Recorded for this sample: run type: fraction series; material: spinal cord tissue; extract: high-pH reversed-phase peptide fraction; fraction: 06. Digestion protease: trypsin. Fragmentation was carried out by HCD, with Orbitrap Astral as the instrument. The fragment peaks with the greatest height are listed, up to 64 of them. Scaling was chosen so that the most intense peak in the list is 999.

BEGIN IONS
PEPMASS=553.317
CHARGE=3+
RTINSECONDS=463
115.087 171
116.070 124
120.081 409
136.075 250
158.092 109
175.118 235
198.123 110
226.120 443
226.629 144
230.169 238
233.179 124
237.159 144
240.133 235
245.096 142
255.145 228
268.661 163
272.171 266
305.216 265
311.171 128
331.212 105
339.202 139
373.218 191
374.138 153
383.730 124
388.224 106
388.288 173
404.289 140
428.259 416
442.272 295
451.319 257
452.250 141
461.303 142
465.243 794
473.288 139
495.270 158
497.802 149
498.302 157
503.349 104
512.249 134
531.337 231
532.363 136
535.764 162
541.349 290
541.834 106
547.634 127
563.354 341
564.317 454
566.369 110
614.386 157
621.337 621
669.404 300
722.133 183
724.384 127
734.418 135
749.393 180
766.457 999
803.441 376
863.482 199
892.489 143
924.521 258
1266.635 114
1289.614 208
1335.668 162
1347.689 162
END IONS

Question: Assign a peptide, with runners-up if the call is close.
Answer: (+304.21)-C(+57.02)VGLSAPQLGVPR
Reliability: near certain

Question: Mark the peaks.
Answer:
y1: 175.118
y2: 272.171
y4: 428.259
y5: 541.349
y6: 669.404
y7: 766.457
y7 2+: 383.730
y9: 924.521
b1: 465.243
b2: 564.317
b3: 621.337
b4: 734.418
b6: 892.489
y1-NH3: 158.092
y2-NH3: 255.145
b5-H2O: 803.441
precursor-NH3 3+: 547.634
PQ-CO internal: 198.123
PQ internal: 226.120
PQL internal: 339.202
intact tag: 305.216